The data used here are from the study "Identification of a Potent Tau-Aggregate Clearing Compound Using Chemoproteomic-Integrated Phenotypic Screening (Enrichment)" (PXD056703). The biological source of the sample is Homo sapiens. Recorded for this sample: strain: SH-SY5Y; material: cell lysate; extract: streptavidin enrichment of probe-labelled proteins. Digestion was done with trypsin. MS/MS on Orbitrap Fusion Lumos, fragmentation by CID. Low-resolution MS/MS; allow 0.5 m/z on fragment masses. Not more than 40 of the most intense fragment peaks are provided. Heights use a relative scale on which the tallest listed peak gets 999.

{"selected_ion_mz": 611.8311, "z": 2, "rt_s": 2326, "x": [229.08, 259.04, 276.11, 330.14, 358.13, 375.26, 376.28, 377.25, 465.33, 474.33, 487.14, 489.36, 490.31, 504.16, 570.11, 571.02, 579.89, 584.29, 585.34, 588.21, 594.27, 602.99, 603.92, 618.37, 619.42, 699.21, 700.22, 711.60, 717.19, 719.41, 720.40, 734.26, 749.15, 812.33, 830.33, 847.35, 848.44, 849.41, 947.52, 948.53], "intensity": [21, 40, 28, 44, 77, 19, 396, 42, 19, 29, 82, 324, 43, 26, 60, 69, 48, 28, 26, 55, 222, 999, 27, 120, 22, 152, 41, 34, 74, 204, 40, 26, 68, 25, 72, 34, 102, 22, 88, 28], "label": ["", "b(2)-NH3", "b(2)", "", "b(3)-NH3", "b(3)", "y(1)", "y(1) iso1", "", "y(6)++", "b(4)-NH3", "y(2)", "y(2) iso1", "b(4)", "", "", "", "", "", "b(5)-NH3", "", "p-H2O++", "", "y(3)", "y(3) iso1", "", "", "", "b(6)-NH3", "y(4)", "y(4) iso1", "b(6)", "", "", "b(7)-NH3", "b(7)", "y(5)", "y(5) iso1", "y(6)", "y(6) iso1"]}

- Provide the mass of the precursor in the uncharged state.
  Take the m/z, subtract 1.00728, multiply what remains by 2, and you get 1221.648 Da.

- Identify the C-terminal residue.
  Residue: lysine (K).

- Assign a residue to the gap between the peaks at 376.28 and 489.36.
  Observed difference: 113.08. Matching residue: leucine or isoleucine (L/I). Residue mass: 113.08.

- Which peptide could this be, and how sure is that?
    QM(ox)VETELK(tmt) (prob. 99%)